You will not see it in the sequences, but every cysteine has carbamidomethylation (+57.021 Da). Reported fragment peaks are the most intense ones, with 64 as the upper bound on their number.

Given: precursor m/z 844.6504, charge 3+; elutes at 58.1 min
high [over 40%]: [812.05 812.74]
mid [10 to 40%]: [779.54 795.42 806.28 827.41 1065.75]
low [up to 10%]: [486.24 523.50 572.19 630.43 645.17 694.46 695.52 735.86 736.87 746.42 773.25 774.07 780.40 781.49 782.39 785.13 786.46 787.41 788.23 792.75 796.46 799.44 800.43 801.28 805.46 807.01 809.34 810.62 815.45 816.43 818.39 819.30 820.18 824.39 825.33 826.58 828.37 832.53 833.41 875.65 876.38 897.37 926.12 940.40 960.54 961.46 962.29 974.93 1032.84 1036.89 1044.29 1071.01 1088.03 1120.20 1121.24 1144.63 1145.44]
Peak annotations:
486.24  y4
782.39  y6
897.37  y7
1044.29  y8
792.75  y18(3+)
818.39  b12(2+)
799.44  y7-H3PO4
801.28  b6-H3PO4
974.93  b15-H3PO4(2+)
1088.03  b17-H3PO4(2+)
1144.63  b18-H3PO4(2+)
812.05  parent-H3PO4(3+)
Best match: RHS(+79.97)WHDEDDETFDES(+79.97)PELK [95%]
Elemental formula: C101H144N28O45P2 | Theoretical neutral mass: 2530.9316 Da | Precursor mass error: -0.9 ppm | Intensity explained: 30% | Backbone bonds with an ion: 5 of 18

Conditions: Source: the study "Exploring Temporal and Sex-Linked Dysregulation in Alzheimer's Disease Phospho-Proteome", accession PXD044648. The specimen is from Mus musculus. Experimental condition: material: hippocampus; time: 9 months of age; extract: TiO2-enriched phosphopeptides. The proteins had been digested by trypsin. These are CID spectra acquired on LTQ Orbitrap Elite. Low-resolution MS/MS; allow 0.5 m/z on fragment masses.